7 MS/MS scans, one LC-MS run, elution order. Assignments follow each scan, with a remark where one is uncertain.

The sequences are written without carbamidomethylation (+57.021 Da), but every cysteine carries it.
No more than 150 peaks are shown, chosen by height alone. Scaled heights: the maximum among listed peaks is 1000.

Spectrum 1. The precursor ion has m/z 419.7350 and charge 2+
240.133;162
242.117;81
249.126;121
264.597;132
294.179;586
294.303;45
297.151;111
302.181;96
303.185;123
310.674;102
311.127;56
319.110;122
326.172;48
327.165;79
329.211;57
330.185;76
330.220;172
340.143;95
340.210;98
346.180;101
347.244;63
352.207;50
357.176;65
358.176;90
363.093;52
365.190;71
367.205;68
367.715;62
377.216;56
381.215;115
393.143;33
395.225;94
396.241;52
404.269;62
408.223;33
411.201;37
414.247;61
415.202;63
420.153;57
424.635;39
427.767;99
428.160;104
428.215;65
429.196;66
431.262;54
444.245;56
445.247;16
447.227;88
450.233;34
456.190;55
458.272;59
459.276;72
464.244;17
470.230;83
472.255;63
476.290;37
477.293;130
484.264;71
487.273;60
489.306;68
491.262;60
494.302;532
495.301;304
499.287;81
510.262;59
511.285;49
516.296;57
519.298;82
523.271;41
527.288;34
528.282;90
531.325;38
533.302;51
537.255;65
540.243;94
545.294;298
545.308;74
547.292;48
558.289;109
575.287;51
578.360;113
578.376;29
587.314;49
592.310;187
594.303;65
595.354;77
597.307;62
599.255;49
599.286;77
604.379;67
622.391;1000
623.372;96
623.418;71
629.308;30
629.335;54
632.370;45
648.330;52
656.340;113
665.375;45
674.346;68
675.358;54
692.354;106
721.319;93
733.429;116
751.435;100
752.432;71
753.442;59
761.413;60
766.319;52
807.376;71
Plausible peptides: unassigned

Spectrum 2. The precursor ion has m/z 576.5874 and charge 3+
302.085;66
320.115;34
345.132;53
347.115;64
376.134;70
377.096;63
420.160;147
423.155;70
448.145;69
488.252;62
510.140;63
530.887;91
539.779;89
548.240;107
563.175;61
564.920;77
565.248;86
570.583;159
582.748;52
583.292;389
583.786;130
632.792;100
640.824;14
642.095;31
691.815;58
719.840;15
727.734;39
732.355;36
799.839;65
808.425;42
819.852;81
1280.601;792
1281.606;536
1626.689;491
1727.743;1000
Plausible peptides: no peptide assigned

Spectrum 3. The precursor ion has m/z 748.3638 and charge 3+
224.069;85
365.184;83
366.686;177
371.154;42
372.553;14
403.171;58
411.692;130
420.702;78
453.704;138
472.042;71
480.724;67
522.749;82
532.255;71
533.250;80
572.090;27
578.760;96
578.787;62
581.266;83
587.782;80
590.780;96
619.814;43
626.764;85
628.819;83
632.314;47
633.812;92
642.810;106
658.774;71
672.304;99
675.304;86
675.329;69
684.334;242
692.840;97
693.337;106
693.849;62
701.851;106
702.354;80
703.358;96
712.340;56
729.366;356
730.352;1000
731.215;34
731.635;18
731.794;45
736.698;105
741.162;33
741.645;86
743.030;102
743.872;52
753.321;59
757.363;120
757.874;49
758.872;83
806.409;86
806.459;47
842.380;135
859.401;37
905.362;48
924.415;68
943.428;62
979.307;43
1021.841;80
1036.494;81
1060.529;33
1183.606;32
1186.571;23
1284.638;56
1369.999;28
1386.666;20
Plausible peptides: unknown

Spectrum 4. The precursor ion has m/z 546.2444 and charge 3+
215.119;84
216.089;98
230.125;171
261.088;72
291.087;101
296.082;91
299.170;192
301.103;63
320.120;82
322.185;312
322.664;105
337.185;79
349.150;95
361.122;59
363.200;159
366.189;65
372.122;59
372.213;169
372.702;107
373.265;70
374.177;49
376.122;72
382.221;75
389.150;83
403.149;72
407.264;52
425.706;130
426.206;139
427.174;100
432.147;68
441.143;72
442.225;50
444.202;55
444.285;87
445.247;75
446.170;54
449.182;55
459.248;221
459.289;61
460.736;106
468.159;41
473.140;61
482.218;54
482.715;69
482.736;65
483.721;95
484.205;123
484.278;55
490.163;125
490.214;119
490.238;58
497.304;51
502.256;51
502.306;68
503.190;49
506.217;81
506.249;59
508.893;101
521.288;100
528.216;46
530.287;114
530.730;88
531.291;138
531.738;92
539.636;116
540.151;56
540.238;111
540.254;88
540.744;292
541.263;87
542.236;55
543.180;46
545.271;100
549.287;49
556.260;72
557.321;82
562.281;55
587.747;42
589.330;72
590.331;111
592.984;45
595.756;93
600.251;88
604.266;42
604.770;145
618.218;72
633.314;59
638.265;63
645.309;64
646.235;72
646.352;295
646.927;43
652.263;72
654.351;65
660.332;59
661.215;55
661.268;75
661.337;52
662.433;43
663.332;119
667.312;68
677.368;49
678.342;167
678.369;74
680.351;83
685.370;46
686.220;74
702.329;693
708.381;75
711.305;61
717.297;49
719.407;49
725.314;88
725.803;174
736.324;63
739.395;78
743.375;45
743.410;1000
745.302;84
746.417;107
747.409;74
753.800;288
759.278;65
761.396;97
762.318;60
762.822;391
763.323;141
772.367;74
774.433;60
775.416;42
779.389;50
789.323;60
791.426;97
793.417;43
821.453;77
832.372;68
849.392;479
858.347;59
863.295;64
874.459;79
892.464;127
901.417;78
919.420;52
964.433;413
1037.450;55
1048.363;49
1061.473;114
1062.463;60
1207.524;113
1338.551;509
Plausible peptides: not identified
Several fragments fit a peptide of similar m/z: IGQMENNFGDAHFR/3 at m/z 545.91, with b3 299.17, y2 322.19, y3 459.25, y4 530.29, y5 645.31, y6 702.33

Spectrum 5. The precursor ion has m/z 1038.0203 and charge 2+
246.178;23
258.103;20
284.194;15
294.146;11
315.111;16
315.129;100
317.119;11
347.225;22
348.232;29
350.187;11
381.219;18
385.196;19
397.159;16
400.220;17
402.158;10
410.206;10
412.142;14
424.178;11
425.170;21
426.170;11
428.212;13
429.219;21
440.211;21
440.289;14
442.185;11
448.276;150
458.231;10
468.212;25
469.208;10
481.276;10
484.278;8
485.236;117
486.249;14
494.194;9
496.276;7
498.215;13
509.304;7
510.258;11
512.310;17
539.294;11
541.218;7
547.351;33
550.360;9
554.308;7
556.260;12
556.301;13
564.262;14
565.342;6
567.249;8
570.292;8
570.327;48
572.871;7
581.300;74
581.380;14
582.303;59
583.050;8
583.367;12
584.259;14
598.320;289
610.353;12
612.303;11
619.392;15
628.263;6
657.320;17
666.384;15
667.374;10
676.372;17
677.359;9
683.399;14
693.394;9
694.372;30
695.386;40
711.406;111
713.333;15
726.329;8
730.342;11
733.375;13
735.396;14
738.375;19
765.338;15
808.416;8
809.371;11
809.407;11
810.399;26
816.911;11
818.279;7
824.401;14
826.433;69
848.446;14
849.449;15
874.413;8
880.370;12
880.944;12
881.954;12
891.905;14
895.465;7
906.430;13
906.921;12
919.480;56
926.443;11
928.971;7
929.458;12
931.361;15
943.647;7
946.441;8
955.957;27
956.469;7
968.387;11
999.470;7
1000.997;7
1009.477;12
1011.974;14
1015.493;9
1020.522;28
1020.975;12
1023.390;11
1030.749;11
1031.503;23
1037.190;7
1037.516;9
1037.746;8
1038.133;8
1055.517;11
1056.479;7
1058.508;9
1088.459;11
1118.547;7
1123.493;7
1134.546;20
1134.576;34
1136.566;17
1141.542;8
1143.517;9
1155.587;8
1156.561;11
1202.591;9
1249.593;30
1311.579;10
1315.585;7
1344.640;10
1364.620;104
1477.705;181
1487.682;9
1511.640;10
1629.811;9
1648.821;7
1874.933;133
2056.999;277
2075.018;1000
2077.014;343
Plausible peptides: no confident match

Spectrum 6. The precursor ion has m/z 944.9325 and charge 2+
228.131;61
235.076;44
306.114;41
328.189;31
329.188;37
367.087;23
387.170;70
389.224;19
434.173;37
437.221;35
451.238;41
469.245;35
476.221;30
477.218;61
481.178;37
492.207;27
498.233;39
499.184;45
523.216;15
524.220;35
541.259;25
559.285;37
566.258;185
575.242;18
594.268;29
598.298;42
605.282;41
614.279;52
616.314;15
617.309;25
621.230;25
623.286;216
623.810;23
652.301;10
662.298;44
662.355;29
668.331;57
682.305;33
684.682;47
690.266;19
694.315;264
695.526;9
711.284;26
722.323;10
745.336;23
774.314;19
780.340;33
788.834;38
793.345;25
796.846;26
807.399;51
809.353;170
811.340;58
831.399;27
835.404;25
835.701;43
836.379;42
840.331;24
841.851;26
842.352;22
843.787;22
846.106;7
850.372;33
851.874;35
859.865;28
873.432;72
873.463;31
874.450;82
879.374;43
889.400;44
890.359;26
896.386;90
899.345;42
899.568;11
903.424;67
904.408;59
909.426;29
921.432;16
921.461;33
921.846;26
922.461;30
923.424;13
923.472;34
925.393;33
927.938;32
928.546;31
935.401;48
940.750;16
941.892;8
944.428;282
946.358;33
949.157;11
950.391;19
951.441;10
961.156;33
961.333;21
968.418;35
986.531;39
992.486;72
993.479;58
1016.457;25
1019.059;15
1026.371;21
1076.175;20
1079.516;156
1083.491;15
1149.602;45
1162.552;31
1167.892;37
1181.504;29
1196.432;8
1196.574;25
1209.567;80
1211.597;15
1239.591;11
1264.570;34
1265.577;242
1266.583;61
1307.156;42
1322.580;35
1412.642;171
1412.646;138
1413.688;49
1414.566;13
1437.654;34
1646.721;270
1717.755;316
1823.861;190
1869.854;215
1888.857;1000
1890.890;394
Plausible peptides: not identified
Several fragments fit a peptide of similar m/z: AVASM(ox)FGESANLQDFER/2 at m/z 944.43, with b5 476.22, y4 566.26, b6 623.29, y5 694.32, y6 807.40, b8 809.35, b9 896.39, y8 992.49, y9 1079.52, y11 1265.58, y12 1412.65, y14 1646.72, y15 1717.76

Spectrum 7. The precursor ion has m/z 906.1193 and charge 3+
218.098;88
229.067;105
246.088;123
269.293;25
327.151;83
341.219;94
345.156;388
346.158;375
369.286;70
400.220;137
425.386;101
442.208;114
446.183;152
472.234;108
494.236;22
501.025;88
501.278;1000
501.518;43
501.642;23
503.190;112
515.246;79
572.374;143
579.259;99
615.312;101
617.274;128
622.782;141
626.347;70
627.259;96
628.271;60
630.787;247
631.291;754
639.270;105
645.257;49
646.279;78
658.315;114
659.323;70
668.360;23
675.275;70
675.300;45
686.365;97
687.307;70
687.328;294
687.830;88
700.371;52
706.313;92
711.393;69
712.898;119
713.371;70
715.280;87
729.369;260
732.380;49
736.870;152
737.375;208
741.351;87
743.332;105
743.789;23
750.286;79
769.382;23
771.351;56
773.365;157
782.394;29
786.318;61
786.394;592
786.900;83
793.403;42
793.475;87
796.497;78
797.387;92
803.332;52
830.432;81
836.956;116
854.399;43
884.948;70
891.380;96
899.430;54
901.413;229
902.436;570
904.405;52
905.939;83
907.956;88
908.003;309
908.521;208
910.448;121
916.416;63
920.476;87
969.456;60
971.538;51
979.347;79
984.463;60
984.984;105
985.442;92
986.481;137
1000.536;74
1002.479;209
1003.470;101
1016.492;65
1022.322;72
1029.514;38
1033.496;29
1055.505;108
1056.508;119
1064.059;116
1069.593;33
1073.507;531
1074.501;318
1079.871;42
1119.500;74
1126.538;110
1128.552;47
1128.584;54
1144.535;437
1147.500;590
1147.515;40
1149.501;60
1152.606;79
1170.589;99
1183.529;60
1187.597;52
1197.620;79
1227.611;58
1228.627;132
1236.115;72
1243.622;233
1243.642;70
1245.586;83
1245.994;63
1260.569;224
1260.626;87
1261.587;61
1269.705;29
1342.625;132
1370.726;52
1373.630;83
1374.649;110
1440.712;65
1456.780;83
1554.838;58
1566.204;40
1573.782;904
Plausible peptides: none found
Several fragments fit a peptide of similar m/z: NMVTGAAQMDGAILVVAATDGPMPQTR/3 at m/z 905.78, with y4 501.28, y6 729.37, b8 773.37, y7 786.39, y8 901.41, b9 904.41, y10 1073.51, y11 1144.54, b13 1260.57

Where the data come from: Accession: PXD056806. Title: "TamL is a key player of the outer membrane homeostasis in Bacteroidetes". Organism of origin: Flavobacterium johnsoniae. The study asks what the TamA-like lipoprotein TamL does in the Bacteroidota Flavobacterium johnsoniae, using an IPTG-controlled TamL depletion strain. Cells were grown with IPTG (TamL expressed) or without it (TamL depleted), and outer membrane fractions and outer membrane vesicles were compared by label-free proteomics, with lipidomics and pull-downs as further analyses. Digestion of the proteins employed trypsin. The experiment used timsTOF Pro as its mass spectrometer.